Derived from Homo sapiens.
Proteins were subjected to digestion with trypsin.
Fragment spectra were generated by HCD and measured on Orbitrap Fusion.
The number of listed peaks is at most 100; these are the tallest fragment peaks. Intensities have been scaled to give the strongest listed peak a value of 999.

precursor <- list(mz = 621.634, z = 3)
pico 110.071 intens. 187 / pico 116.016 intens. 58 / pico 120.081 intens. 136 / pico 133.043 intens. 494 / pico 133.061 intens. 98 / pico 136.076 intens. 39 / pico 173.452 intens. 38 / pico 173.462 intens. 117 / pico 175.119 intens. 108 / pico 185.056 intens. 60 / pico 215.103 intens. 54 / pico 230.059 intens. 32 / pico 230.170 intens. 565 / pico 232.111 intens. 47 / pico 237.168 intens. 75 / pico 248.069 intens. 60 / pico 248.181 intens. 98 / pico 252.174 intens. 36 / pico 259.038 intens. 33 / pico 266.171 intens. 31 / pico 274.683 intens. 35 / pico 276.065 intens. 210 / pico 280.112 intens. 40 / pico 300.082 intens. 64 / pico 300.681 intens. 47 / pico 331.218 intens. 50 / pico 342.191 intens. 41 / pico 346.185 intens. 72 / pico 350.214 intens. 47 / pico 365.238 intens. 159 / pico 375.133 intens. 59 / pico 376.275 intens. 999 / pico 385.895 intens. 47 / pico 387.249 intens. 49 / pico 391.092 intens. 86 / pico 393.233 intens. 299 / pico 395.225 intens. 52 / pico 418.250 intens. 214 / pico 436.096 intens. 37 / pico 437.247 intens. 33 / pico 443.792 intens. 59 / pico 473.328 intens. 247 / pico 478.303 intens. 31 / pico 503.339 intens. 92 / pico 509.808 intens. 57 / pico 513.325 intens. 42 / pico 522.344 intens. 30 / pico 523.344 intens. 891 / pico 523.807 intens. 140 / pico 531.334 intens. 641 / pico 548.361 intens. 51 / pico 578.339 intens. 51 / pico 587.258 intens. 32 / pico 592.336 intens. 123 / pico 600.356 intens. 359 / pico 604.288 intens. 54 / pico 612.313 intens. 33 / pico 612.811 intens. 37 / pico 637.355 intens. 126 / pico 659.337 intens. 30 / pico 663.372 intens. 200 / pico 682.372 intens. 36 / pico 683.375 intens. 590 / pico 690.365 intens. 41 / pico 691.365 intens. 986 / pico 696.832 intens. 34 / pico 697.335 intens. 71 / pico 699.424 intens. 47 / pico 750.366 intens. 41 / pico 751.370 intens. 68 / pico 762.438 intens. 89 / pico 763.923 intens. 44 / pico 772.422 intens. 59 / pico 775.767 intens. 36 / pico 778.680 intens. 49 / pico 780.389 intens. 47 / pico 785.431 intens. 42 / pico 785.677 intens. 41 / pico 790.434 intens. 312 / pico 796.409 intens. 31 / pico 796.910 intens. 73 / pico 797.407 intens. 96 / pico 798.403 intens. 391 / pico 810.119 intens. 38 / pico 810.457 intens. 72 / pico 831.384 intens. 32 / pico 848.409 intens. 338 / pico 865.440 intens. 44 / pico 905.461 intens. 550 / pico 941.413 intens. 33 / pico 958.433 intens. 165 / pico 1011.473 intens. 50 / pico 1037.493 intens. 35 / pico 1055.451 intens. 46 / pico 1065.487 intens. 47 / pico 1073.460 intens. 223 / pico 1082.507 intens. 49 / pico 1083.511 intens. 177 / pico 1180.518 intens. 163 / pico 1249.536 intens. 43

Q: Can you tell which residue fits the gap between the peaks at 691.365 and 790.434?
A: gap=99.069; residue=valine (V); residue mass=99.068

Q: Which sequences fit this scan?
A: (tmt)-TSLC(cam)VDC(cam)DC(cam)FK(tmt)
Assignment confidence: 0.99

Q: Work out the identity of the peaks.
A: 120.08 (F immonium), 133.04 (C(cam) immonium), 215.10 (internal VD), 230.17 (whole tag), 248.07 (internal DC(cam)-CO), 276.07 (internal DC(cam)), 331.22 (b1), 342.19 (y3^2+), 375.13 (internal C(cam)VD), 376.28 (y1), 391.09 (internal DC(cam)D), 418.25 (b2), 436.10 (internal C(cam)DC(cam)), 503.34 (a3), 513.33 (b3-H2O), 523.34 (y2), 531.33 (b3), 663.37 (a4), 683.38 (y3), 691.37 (b4), 762.44 (a5), 772.42 (b5-H2O), 780.39 (y4-H2O), 790.43 (b5), 798.40 (y4), 905.46 (b6), 941.41 (y5-NH3), 958.43 (y5), 1037.49 (a7), 1055.45 (y6-H2O), 1065.49 (b7), 1073.46 (y6), 1180.52 (b8)

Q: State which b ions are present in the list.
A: b1, b2, b3, b4, b5, b6, b7 and b8.